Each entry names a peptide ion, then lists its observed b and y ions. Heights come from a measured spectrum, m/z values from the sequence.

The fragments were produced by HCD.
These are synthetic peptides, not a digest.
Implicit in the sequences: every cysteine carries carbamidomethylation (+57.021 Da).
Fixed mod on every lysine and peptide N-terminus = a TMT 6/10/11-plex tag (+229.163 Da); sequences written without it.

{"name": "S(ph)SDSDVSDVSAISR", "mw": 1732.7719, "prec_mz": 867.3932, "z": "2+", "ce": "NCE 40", "peakList": [[175.119, 619, "y1"], [262.151, 180, "y2"], [375.235, 80, "y3"], [397.169, 100, "b1"], [446.272, 100, "y4"], [533.304, 170, "y5"], [599.228, 100, "b3"], [632.373, 999, "y6"], [747.400, 100, "y7"], [801.286, 170, "b5"], [834.432, 130, "y8"], [933.500, 430, "y9"], [1048.527, 60, "y10"], [1102.414, 80, "b8"], [1135.559, 240, "y11"], [1250.586, 40, "y12"], [1337.618, 70, "y13"]]}

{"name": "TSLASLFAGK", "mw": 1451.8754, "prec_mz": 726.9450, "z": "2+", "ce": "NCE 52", "peakList": [[331.218, 609, "b1"], [376.276, 180, "y1"], [418.250, 999, "b2"], [433.297, 260, "y2"], [504.334, 270, "y3"], [531.334, 619, "b3"], [602.371, 549, "b4"], [651.403, 80, "y4"], [689.403, 440, "b5"], [764.487, 20, "y5"], [802.487, 50, "b6"], [851.519, 10, "y6"], [922.556, 20, "y7"], [949.556, 10, "b7"]]}

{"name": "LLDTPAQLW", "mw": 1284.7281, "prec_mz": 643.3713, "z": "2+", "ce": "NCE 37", "peakList": [[205.097, 240, "y1"], [318.181, 120, "y2"], [343.254, 100, "b1"], [456.338, 90, "b2"], [571.365, 649, "b3"], [672.413, 999, "b4"], [769.466, 50, "b5"], [840.503, 450, "b6"], [968.561, 500, "b7"], [1081.646, 40, "b8"]]}

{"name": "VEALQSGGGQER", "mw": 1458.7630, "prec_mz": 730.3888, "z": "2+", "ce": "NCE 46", "peakList": [[175.119, 999, "y1"], [304.162, 70, "y2"], [329.239, 380, "b1"], [432.220, 50, "y3"], [458.281, 819, "b2"], [489.242, 50, "y4"], [529.318, 809, "b3"], [546.263, 60, "y5"], [603.284, 90, "y6"], [642.402, 360, "b4"], [690.317, 100, "y7"], [770.461, 150, "b5"], [818.375, 50, "y8"], [857.493, 30, "b6"], [931.459, 60, "y9"], [971.536, 20, "b8"], [1002.496, 120, "y10"], [1028.557, 20, "b9"], [1131.539, 70, "y11"]]}

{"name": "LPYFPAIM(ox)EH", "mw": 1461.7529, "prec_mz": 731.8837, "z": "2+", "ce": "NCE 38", "peakList": [[156.077, 999, "y1"], [285.119, 200, "y2"], [343.254, 809, "b1"], [432.155, 160, "y3"], [440.307, 60, "b2"], [545.239, 40, "y4"], [603.370, 350, "b3"], [713.329, 100, "y6"], [750.439, 739, "b4"], [847.492, 40, "b5"], [860.397, 20, "y7"], [918.529, 390, "b6"], [1031.613, 140, "b7"], [1120.513, 20, "y9"], [1178.648, 20, "b8"]]}

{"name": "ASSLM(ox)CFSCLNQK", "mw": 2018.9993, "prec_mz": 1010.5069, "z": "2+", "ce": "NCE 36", "peakList": [[301.207, 90, "b1"], [376.276, 120, "y1"], [388.239, 70, "b2"], [475.271, 120, "b3"], [504.334, 80, "y2"], [588.355, 130, "b4"], [618.377, 110, "y3"], [731.461, 50, "y4"], [735.391, 20, "b5"], [891.492, 70, "y5"], [895.422, 20, "b6"], [978.524, 999, "y6"], [1042.490, 10, "b7"], [1125.592, 80, "y7"], [1129.522, 20, "b8"], [1285.623, 80, "y8"]]}

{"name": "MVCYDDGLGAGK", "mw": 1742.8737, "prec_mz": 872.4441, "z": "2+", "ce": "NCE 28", "peakList": [[361.211, 539, "b1"], [376.276, 170, "y1"], [433.297, 280, "y2"], [460.279, 480, "b2"], [504.334, 120, "y3"], [561.356, 380, "y4"], [620.310, 210, "b3"], [674.440, 40, "y5"], [731.461, 999, "y6"], [846.488, 420, "y7"], [898.400, 380, "b5"], [961.515, 100, "y8"], [1013.427, 579, "b6"], [1070.448, 50, "b7"], [1124.578, 80, "y9"], [1183.532, 90, "b8"], [1240.554, 50, "b9"], [1284.609, 190, "y10"], [1311.591, 60, "b10"], [1368.613, 40, "b11"], [1383.678, 80, "y11"]]}

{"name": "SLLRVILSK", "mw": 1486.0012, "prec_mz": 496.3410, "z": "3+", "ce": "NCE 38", "peakList": [[317.202, 80, "b1"], [350.239, 669, "b4++"], [376.276, 490, "y1"], [399.774, 100, "b5++"], [430.286, 390, "b2"], [456.316, 90, "b6++"], [463.308, 999, "y2"], [472.826, 50, "y6++"], [543.370, 260, "b3"], [576.392, 829, "y3"], [585.910, 130, "y8++"], [689.476, 430, "y4"], [788.544, 270, "y5"]]}